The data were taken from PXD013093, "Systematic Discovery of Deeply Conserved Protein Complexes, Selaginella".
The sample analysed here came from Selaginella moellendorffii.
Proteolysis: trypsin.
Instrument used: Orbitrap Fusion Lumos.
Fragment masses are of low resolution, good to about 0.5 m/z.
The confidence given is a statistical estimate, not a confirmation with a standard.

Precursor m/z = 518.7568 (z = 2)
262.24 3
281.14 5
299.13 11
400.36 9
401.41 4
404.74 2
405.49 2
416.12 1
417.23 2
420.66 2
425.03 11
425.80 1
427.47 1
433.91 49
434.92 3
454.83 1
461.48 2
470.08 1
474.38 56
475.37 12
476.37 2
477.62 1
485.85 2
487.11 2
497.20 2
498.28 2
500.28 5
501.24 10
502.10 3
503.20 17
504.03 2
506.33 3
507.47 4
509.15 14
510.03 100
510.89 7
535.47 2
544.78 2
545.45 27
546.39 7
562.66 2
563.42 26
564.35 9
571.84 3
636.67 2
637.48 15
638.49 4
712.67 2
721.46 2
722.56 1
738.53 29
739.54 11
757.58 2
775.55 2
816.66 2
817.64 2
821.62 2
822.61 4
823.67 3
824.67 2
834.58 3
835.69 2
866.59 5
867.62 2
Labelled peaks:
y2 +SR: 262.24
y4 +PD: 474.38
y5 +Y: 637.48
y6 +T: 738.53
y7 +Q: 866.59
y7 2+: 433.91
b3 +GIQ: 299.13
b4 +T: 400.36
b5 +Y: 563.42
y7-H2O 2+: 425.03
b5-H2O: 545.45
b7-H2O: 757.58
a8: 834.58
prec-H2O 2+: 510.03
y4 iso1: 475.37
b5 iso1: 564.35
y5 iso1: 638.49
y6 iso1: 739.54
y7 iso1: 867.62
Assignment: GIQTYPDSR - 99%
Calculated monoisotopic mass: 1035.4985 Da; Precursor mass error: +0.5 ppm; Explained intensity: 73%; Backbone bonds with an ion: 5 of 8; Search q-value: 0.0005; Residues the ladder does not order: G1-I2, P6-D7, S8-R9